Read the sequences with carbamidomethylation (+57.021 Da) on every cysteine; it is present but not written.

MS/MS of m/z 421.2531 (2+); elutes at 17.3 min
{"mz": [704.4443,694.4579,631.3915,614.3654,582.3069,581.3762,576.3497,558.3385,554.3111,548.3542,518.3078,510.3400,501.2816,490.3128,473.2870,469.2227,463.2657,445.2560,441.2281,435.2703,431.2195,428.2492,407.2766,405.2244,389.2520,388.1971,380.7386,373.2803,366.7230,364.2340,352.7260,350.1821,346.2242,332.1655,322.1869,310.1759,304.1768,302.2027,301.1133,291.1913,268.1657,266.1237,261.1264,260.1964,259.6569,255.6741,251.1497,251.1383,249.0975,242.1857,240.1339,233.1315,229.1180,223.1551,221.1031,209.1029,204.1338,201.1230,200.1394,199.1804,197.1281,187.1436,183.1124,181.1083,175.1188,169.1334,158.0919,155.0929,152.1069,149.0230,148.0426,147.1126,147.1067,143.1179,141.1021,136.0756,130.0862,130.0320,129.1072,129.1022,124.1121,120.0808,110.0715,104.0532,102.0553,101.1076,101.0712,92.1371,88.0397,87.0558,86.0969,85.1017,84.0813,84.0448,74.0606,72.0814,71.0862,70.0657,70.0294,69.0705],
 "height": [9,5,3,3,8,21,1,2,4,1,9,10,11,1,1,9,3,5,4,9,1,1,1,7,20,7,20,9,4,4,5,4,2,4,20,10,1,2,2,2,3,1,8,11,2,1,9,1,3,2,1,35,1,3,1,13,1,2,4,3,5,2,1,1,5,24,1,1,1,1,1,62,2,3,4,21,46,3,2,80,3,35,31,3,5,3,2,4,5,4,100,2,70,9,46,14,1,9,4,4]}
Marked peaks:
ion	m/z
imm. K-NH3	84.0813
imm. L/I	86.0969
imm. K	101.1076
imm. M	104.0532
imm. H	110.0715
y1-H2O	129.1022
y1-NH3	130.0862
y1	147.1126
b2-CH4SO	197.1281
a2	233.1315
y2-H2O	242.1857
y4²⁺	255.6741
y2	260.1964
b2	261.1264
b3-CH4SO	268.1657
y5²⁺	291.1913
internal LAH	322.1869
b3	332.1655
internal HLL	364.2340
y3	373.2803
precursor-CH4SO²⁺	389.2520
b4-CH4SO	405.2244
internal LAHL	435.2703
a4	441.2281
b4	469.2227
y4	510.3400
b5-CH4SO	518.3078
a5	554.3111
y5	581.3762
b5	582.3069
b6-CH4SO	631.3915
y6	694.4579
Putative peptide: M[+15.9949]LAHLLK
Probability: 99%
Formula: C38H68N10O9S | Theoretical neutral mass: 840.4891 Da | Mass error: +3.0 ppm | Cleavages seen: 6 of 6 | From protein: Glyceraldehyde-3-phosphate dehydrogenase (gap, C7GDN3) | Location: 40-46 | Precursor neutral mass: 840.492 Da

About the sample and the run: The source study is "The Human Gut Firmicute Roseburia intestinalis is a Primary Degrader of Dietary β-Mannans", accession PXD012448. This one is from Roseburia intestinalis L1-82. Experimental condition: strain: L1-82; genome: PRJNA30005; medium: YCFA with 0.5% glucose; time: mid-exponential phase. The digest was prepared with trypsin. Which instrument and fragmentation? Q Exactive and HCD.